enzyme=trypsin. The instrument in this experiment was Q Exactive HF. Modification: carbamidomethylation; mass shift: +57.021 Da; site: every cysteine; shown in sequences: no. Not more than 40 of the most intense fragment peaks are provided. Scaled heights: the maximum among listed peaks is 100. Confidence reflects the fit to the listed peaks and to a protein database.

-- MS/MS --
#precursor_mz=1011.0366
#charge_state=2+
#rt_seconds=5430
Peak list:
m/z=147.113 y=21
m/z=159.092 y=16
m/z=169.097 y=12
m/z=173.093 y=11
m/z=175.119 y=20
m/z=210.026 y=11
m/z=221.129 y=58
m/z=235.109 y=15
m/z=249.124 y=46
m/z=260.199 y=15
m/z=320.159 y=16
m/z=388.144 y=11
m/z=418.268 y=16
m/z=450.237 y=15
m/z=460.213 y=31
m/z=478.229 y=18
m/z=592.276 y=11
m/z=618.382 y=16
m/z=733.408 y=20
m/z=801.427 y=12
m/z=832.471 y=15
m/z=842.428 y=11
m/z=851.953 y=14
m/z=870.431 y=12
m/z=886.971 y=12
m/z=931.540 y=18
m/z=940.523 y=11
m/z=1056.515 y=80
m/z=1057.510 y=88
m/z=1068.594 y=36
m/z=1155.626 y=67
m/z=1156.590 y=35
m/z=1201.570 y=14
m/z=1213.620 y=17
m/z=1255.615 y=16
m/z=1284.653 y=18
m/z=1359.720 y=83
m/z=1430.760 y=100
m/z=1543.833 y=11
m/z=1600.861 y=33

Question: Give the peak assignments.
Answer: 147.113 y1; 173.093 int. AT; 221.129 a2; 235.109 int. FS; 249.124 b2; 260.199 y2; 320.159 b3; 418.268 y4; 460.213 b5-H2O; 478.229 b5; 618.382 y6; 733.408 y7; 832.471 y8; 886.971 y18++; 931.540 y9; 1068.594 y10; 1155.626 y11; 1359.720 y13; 1430.760 y14; 1543.833 y15; 1600.861 y16

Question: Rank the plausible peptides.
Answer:
1. TFATGIAGFSHVVDSLSAIK, 0.99

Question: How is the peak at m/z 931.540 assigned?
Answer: Assignment for m/z 931.540: y9, i.e. the last 9 residues (VVDSLSAIK), charge 1+.

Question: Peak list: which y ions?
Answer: y1, y2, y4, y6, y7, y8, y9, y10, y11, y13, y14, y15, y16 and y18.

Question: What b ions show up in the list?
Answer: b2, b3 and b5.